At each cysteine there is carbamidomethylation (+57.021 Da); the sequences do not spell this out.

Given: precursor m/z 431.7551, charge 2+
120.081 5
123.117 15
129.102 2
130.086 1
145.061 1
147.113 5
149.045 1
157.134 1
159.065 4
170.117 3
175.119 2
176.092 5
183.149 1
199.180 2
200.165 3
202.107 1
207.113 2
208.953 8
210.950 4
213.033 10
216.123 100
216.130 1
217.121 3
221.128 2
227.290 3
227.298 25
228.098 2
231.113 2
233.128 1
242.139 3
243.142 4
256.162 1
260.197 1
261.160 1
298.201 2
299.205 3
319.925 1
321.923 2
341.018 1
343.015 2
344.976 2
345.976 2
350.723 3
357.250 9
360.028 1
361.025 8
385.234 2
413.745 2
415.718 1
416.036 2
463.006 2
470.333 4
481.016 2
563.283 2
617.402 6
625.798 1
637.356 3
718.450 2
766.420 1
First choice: GSTFLPLK
How sure: good, 90%
Alternatives: -
Modified residues: none | Molecular formula: C41H67N9O11 | Precursor mass error: -0.4 ppm | Explained intensity: 14% | Bond coverage: 6 of 7 | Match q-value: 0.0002 | Organism: Homo sapiens | Neutral mass: 861.496 Da
Identified fragments:
120.081 5 imm F
123.117 15 unknown
129.102 2 y1-H2O
130.086 1 y1-NH3
145.061 1 b2
147.113 5 y1
149.045 1 unknown
157.134 1 unknown
159.065 4 unknown
170.117 3 unknown
175.119 2 unknown
176.092 5 unknown
183.149 1 unknown
199.180 2 unknown
200.165 3 unknown
202.107 1 unknown
207.113 2 unknown
208.953 8 unknown
210.950 4 unknown
213.033 10 unknown
216.123 100 unknown
216.130 1 unknown
217.121 3 unknown
221.128 2 unknown
227.290 3 unknown
227.298 25 unknown
228.098 2 b3-H2O
231.113 2 unknown
233.128 1 unknown
242.139 3 unknown
243.142 4 unknown
256.162 1 unknown
260.197 1 y2
261.160 1 unknown
298.201 2 unknown
299.205 3 unknown
319.925 1 unknown
321.923 2 unknown
341.018 1 unknown
343.015 2 unknown
344.976 2 unknown
345.976 2 unknown
350.723 3 y6-H2O^2
357.250 9 y3
360.028 1 unknown
361.025 8 unknown
385.234 2 unknown
413.745 2 unknown
415.718 1 unknown
416.036 2 unknown
463.006 2 unknown
470.333 4 y4
481.016 2 unknown
563.283 2 unknown
617.402 6 y5
625.798 1 unknown
637.356 3 unknown
718.450 2 y6
766.420 1 unknown

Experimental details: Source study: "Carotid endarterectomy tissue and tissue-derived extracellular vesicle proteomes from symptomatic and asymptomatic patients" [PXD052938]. Source species: Homo sapiens. The proteins had been digested by trypsin. Run on Orbitrap Exploris 480, fragmented with HCD.